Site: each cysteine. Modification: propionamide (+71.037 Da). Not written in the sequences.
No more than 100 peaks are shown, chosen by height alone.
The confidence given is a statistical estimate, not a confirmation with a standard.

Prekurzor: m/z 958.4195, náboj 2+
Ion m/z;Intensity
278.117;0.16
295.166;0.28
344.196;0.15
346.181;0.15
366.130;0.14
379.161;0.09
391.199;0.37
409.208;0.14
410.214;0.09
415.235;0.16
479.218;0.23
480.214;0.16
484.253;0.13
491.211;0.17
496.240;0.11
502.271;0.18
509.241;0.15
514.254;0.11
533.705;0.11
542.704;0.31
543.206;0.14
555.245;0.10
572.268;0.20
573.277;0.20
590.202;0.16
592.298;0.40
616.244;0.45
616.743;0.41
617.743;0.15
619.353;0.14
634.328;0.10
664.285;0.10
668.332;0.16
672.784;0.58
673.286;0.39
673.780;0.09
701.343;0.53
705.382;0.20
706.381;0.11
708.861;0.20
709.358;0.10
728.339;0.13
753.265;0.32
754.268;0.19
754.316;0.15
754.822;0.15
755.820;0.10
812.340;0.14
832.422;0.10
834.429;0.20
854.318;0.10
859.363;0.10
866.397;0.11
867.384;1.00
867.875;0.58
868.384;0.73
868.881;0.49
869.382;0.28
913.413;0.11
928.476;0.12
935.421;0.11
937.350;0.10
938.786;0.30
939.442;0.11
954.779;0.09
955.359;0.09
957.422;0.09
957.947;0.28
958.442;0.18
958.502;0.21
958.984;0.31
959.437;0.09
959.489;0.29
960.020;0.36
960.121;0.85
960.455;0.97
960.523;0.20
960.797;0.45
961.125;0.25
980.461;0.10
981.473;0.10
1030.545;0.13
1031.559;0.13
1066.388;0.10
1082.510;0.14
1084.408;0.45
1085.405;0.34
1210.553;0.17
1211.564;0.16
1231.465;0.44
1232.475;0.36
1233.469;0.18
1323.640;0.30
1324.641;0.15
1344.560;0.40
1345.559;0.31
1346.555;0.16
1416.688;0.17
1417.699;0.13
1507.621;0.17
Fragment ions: 295.166: y2; 409.208: y3; 572.268: y4; 832.422: y6; 590.202: b4; 753.265: b5; 854.318: b6; 955.359: b7; 1084.408: b8; 542.704: b8^2; 1231.465: b9; 616.244: b9^2; 1344.560: b10; 672.784: b10^2; 1507.621: b11; 754.316: b11^2; 867.875: b13^2; 391.199: y3-18; 555.245: y4-17; 668.332: y5-17; 937.350: b7-18; 1066.388: b8-18; 533.705: b8-18^2; 859.363: b13-17^2; 543.206: internal DYYT; 616.743: b9^2+i; 673.286: b10^2+i; 754.268: b5+i; 754.822: b11^2+i; 868.384: b13^2+i; 868.881: b13^2+2i; 869.382: b13^2+3i; 1085.405: b8+i; 1232.475: b9+i; 1233.469: b9+2i; 1345.559: b10+i; 1346.555: b10+2i
Best candidate: CHDYYTTEFLYNLY, 99%
Elemental formula: C90H118N18O27S
Precursor mass error: +5.7 ppm
Bonds covered: 10 of 13
Protein's organism: Homo sapiens
Neutral mass: 1914.824 Da
Specificity: one end was not made by the enzyme

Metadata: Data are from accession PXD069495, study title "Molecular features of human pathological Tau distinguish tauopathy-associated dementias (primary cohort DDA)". Species sampled: Homo sapiens. Experimental condition: material: cerebral cortex; clinical group: chronic traumatic encephalopathy; extract: sarkosyl-insoluble fraction. The enzyme used for digestion was trypsin. What were the spectra measured on? timsTOF Pro.